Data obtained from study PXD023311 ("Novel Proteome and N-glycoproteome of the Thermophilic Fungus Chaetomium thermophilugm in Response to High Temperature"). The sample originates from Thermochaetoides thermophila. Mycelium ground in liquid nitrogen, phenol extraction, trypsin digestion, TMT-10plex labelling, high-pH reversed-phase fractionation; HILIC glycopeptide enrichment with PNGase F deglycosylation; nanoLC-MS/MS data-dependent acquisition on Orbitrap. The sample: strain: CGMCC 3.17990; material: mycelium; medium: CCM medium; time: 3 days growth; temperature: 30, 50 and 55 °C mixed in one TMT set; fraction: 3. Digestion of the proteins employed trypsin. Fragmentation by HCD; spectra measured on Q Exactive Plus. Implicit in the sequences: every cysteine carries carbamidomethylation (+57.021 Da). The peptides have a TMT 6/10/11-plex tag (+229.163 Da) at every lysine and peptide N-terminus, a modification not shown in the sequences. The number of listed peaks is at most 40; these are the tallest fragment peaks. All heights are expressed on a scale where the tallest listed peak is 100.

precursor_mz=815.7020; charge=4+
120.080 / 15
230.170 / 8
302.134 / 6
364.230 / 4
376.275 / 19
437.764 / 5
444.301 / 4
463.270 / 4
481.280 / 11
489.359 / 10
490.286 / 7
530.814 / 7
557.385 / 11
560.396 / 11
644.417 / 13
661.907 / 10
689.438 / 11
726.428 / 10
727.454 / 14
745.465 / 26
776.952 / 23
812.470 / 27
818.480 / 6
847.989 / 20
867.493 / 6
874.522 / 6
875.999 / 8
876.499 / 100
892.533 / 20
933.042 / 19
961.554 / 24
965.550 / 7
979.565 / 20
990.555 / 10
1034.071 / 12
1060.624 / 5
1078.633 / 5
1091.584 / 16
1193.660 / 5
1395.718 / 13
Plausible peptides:
1) ITISTFSVDSDIGAATEKFEEAIK, very strong, 99%
Molecular formula: C138[13C]12H242N29[15N]3O47 | Calculated mass: 3258.7844 Da | Error: -1.7 ppm | From protein: Protein transport protein SEC31 (CTHT_0002660, G0RZE3) | Location: 401-424 | Protein's organism: Chaetomium thermophilum | Residues the ladder does not order: I1-T2
Assigned peaks: imm. F = 120.080 | whole tag = 230.170 | SVD internal = 302.134 | y1 = 376.275 | b2 = 444.301 | y2 = 489.359 | b3 = 557.385 | y3 = 560.396 | b4 = 644.417 | y7²⁺ = 661.907 | y4 = 689.438 | y8²⁺ = 726.428 | b5-H2O = 727.454 | b5 = 745.465 | y9²⁺ = 776.952 | y10²⁺ = 812.470 | y5 = 818.480 | y11²⁺ = 847.989 | y12-H2O²⁺ = 867.493 | b6-H2O = 874.522 | y12²⁺ = 876.499 | b6 = 892.533 | y13²⁺ = 933.042 | b7-H2O = 961.554 | y6 = 965.550 | b7 = 979.565 | y14²⁺ = 990.555 | y15²⁺ = 1034.071 | b8-H2O = 1060.624 | b8 = 1078.633 | y16²⁺ = 1091.584 | b9 = 1193.660 | b11 = 1395.718